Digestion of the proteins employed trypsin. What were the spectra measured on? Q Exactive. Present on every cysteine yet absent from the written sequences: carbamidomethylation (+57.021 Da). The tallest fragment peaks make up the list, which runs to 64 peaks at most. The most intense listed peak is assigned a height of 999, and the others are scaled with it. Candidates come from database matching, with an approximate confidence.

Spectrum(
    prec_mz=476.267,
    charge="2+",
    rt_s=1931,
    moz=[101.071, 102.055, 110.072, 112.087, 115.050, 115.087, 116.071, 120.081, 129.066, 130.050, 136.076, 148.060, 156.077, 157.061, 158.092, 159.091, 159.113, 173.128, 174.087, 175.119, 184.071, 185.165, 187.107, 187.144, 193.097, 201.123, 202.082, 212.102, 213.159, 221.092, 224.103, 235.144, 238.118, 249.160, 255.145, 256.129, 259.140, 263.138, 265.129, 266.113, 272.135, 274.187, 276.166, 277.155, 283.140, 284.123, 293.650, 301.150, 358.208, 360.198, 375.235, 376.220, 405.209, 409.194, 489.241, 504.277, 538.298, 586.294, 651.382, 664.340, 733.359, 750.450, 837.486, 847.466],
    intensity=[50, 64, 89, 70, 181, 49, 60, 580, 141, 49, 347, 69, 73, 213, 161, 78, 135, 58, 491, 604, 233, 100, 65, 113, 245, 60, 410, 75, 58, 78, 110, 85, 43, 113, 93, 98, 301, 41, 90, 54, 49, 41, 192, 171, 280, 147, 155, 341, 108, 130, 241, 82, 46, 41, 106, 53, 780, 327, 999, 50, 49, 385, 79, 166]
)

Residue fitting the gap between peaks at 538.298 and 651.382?
Spacing 113.084 -> leucine or isoleucine (L/I), residue mass 113.084.

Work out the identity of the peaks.
y1+ +R at 175.119 | y4+ +SYI at 538.298 | y5+ +L at 651.382 | b3+ +QTA at 301.150 | y1-NH3+ at 158.092 | b2-H2O+ at 212.102 | b3-H2O+ at 283.140 | b3-NH3+ at 284.123 | a1+ at 101.071 | imm(R-NH3) at 112.087 | imm(Y) at 136.076

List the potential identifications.
- QTALSYIR - 95%

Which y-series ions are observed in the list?
y1, y4 and y5.

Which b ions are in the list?
b3.